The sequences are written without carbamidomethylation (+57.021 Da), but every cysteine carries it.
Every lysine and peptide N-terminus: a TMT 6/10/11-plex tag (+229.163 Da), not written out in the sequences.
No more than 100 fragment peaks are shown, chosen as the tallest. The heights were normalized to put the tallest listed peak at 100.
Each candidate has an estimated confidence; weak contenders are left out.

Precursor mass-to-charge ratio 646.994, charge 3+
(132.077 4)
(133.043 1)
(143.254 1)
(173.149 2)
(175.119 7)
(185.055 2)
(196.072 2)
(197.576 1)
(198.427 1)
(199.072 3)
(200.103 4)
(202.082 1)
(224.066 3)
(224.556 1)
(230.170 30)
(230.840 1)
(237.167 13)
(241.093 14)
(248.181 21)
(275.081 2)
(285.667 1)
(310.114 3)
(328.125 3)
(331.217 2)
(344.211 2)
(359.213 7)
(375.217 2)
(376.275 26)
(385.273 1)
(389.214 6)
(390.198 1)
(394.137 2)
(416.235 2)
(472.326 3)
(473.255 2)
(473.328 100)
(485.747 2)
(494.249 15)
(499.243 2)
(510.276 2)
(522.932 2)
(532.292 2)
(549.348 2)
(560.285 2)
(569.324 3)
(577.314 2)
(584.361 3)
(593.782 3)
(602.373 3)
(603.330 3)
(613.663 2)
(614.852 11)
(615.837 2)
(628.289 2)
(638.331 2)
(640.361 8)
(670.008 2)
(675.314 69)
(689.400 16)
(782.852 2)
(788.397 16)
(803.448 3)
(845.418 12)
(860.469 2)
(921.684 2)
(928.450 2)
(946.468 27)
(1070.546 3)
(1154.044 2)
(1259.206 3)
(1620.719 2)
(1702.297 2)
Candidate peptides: {"EGGSDLGM[+15.9949]SGNSEPK": "probable, 90%"}
Elemental formula: C73[13C]8H133N19[15N]2O31S
Matched intensity: 61%
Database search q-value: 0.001
Source protein: DNA mismatch repair protein Msh3 (MSH3, P20585)
Protein positions: 108-122
Ions assigned: 376.275 y(1) | 473.328 y(2) | 237.167 y(2)++ | 602.373 y(3) | 689.400 y(4) | 803.448 y(5) | 860.469 y(6) | 359.213 b(1) | 416.235 b(2) | 473.255 b(3) | 560.285 b(4) | 675.314 b(5) | 788.397 b(6) | 845.418 b(7) | 584.361 y(3)-H2O | 331.217 a(1) | 532.292 a(4) | 202.082 NS internal | 230.170 tag ion

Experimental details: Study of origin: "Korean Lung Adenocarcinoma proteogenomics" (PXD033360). Species sampled: Homo sapiens. Conditions of this sample: material: lung tissue; clinical group: never-smoker lung adenocarcinoma without EGFR or ALK alteration; extract: tryptic peptides, high-pH reversed-phase fraction, global proteome; fraction: 17. Digest: trypsin. MS2 spectra: HCD, acquired on Q Exactive.